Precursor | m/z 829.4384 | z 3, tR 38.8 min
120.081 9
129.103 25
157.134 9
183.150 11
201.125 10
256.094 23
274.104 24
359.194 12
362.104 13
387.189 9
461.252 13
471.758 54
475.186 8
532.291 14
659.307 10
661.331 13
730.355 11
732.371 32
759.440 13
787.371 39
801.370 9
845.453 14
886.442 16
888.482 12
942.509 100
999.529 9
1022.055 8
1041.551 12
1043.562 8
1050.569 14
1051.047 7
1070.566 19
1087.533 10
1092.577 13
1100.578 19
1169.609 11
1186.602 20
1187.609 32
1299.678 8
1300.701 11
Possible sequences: {"GTDLGEDLKTGVLSGTPLAEAWQK": "confident, 99%"}
Mods: none; Molecular formula: C109H176N28O38; Monoisotopic mass: 2485.2700 Da; Bonds covered: 15 of 23; Protein match: Methyl-accepting chemotaxis protein (DVU_1884, Q72AV6); Stretches of unproven order: G1-D3, E6-L8, K9-G11, W22-K24
Peak assignments: 461.252 y3 +WQK; 532.291 y4 +A; 661.331 y5 +E; 732.371 y6 +A; 845.453 y7 +L; 942.509 y8 +P; 471.758 y8^2; 1043.562 y9 +T; 1100.578 y10 +G; 1187.609 y11 +S; 1300.701 y12 +L; 1022.055 y19^2; 274.104 b3 +GTD; 387.189 b4 +L; 801.370 b8; 1087.533 b11 +KTG; 1186.602 b12 +V; 1299.678 b13 +L; 129.103 y1-H2O; 1169.609 y11-H2O; 1041.551 y20-H2O^2; 256.094 b3-H2O; 359.194 a4; 201.125 internal LS
Apparently also in the isolation window: DMDLIALVGPNTGEGR (2+, m/z 829.42): 362.104 b3; 475.186 b4; 659.307 b6; 730.355 y7; 787.371 y8; 886.442 y9; 999.529 y10; 1070.566 y11

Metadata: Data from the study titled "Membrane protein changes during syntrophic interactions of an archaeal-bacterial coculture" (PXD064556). The study covers Nitratidesulfovibrio vulgaris str. Hildenborough and Methanococcus maripaludis S2. Recorded for this sample: material: whole cells; medium: CCMA medium, anaerobic, 37 °C; time: stationary phase. The proteins underwent trypsin digestion. The measurements used Orbitrap Exploris 480 as the mass spectrometer and HCD for fragmentation.